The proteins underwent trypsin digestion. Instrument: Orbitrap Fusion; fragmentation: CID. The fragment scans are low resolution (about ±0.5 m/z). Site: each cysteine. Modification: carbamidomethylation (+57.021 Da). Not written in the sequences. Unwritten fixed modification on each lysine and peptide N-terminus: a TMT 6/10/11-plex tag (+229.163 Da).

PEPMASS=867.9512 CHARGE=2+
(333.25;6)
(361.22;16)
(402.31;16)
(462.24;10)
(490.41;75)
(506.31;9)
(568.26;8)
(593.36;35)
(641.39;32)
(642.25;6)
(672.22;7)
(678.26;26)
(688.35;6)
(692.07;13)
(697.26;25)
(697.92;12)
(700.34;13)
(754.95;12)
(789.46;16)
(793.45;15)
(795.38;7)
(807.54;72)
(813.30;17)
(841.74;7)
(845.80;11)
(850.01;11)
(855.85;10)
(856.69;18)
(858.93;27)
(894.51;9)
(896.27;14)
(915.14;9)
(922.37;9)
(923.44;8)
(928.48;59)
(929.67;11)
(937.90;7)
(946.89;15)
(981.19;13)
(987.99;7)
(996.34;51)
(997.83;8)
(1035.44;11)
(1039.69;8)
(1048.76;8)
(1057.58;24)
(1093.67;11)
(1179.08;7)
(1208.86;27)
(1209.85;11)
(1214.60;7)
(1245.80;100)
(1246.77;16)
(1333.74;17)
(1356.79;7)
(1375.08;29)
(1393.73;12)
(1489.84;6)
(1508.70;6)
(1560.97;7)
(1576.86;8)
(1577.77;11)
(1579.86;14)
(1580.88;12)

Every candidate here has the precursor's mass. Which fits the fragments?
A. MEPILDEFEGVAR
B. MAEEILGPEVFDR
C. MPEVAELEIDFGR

MEPILDEFEGVAR, labeled A. The matched b and y ions number 16 for A, 3 for B and 4 for C.

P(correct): 99%
Ions assigned:
- 402.31: y4
- 678.26: y6
- 807.54: y7
- 922.37: y8
- 1035.44: y9
- 1245.80: y11
- 361.22: b1
- 490.41: b2
- 700.34: b4
- 813.30: b5
- 928.48: b6
- 1057.58: b7
- 1333.74: b9
- 1489.84: b11
- 1560.97: b12
- 789.46: y7-H2O
- 1356.79: y12-H2O
- 795.38: b5-H2O
- 1039.69: b7-H2O
- 333.25: a1
- 462.24: a2
- 858.93: p-H2O²⁺
- 929.67: b6 M+1
- 1246.77: y11 M+1